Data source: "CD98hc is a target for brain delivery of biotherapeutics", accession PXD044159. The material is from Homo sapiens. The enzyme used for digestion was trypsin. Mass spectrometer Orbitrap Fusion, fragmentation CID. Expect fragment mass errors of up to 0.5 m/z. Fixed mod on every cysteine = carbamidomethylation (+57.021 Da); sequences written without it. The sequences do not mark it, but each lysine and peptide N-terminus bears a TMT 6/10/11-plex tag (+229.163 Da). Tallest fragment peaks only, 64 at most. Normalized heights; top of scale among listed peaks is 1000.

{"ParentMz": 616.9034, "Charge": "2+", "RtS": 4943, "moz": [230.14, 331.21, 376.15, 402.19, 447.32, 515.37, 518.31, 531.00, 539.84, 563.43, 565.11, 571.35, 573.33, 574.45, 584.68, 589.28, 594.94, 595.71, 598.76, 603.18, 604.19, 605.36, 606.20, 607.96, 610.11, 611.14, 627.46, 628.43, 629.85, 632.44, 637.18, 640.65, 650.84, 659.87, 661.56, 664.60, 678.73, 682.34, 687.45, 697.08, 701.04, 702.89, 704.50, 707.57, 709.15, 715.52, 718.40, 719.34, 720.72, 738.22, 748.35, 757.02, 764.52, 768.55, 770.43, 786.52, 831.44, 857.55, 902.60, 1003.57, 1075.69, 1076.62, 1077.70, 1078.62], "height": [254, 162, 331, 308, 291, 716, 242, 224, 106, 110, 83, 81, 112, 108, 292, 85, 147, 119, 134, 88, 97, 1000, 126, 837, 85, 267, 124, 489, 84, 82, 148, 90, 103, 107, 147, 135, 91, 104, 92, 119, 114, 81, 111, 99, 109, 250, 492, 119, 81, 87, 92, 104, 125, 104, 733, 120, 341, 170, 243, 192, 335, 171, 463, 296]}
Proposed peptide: TALLSAAK, almost certain, 99%
Formula: C50[13C]8H103N11[15N]2O15 | Calculated monoisotopic mass: 1231.7906 Da | Mass error: +1.4 ppm | Explained intensity: 47% | Bonds covered: 7 of 7 | From protein: Diacylglycerol lipase-alpha (DAGLA, Q9Y4D2) | Location: 671-678 | Precursor neutral mass: 1231.792 Da | Order not fixed by the main ion series: none
Interpreted peaks:
y1	376.15
y2	447.32
y3	518.31
y4	605.36
y5	718.40
y6	831.44
y7	902.60
b1	331.21
b2	402.19
b3	515.37
b4	628.43
b5	715.52
b6	786.52
b7	857.55
b6-H2O	768.55
precursor-H2O²⁺	607.96
y4 13C	606.20
y5 13C	719.34